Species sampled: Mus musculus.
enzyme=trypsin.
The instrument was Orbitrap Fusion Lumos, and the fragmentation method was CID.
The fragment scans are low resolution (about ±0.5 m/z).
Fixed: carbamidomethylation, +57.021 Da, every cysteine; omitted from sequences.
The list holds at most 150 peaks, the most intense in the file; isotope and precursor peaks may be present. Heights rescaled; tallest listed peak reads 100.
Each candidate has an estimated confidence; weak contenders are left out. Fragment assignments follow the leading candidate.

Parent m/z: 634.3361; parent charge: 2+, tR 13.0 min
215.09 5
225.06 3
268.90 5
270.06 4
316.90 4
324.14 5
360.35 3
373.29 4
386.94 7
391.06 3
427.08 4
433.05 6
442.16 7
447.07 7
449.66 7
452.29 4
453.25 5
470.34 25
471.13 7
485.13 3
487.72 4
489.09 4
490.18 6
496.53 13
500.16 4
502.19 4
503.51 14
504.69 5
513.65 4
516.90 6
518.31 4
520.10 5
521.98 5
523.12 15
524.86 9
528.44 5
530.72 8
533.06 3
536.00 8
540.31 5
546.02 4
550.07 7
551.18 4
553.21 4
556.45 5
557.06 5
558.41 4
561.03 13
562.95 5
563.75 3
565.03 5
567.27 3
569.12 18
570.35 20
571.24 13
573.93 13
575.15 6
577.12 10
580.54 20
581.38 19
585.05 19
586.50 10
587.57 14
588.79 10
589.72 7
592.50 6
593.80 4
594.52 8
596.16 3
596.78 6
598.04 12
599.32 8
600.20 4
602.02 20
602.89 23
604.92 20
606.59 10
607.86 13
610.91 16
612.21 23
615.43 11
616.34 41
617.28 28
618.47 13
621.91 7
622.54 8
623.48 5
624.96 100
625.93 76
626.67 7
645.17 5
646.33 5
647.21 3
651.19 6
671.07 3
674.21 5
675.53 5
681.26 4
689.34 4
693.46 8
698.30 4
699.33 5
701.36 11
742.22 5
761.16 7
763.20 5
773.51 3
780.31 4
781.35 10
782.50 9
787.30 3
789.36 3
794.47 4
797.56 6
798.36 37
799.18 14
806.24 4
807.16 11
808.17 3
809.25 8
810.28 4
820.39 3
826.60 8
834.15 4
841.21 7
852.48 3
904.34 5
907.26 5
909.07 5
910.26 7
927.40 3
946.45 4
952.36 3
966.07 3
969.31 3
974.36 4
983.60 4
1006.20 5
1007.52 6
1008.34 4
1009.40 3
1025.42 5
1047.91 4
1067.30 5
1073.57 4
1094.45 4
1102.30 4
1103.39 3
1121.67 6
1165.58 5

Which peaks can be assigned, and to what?
373.29,y3
470.34,y4
569.12,y5
570.35,b5
624.96,p-H2O++
698.30,y6
699.33,b6
781.35,b7-NH3
798.36,b7
799.18,b7 13C
983.60,y9

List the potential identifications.
- QRADVEVPPEK (confidence 99%)

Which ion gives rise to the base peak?
Ion: p-H2O++. m/z: 624.96. Corresponds to the whole peptide after loss of water.

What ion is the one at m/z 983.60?
The ion at m/z 983.60 is y9, corresponding to the last 9 residues (ADVEVPPEK), charge 1+.